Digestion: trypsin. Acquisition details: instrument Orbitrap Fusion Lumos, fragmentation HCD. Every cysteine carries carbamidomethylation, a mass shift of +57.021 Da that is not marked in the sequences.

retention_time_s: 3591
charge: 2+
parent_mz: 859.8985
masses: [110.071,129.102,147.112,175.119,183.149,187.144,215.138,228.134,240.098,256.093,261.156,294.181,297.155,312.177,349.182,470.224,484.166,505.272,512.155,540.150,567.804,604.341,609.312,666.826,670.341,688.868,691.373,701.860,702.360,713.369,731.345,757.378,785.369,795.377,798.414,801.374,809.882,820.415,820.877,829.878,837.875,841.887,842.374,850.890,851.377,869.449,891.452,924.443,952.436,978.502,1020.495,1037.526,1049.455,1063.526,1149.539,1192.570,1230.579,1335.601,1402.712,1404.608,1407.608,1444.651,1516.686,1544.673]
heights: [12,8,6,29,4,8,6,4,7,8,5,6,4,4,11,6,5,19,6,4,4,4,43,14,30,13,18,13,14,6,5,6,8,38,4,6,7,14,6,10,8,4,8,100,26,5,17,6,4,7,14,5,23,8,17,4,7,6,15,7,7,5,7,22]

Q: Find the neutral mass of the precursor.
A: That works out to 1717.782 Da: (m/z − 1.00728) × 2.

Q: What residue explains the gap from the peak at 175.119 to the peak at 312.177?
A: gap=137.058; residue=histidine (H); residue mass=137.059

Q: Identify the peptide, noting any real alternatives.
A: EQEDYIRDWTAHR, 0.99

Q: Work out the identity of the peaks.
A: [(175.119, "y_1"), (312.177, "y_2"), (670.341, "y_5"), (785.369, "y_6"), (609.312, "y_9²⁺"), (666.826, "y_10²⁺"), (731.345, "y_11²⁺"), (795.377, "y_12²⁺"), (1049.455, "b_8"), (1407.608, "b_11"), (1544.673, "b_12"), (924.443, "y_7-NH3"), (1037.526, "y_8-NH3"), (1444.651, "y_11-NH3"), (240.098, "b_2-H2O"), (484.166, "b_4-H2O"), (1516.686, "a_12"), (850.890, "precursor-H2O²⁺"), (851.377, "precursor-NH3²⁺"), (110.071, "imm H")]

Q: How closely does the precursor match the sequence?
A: With a calculated m/z of 859.8977, the error comes to +0.9 ppm.

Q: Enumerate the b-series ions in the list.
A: b8, b11 and b12.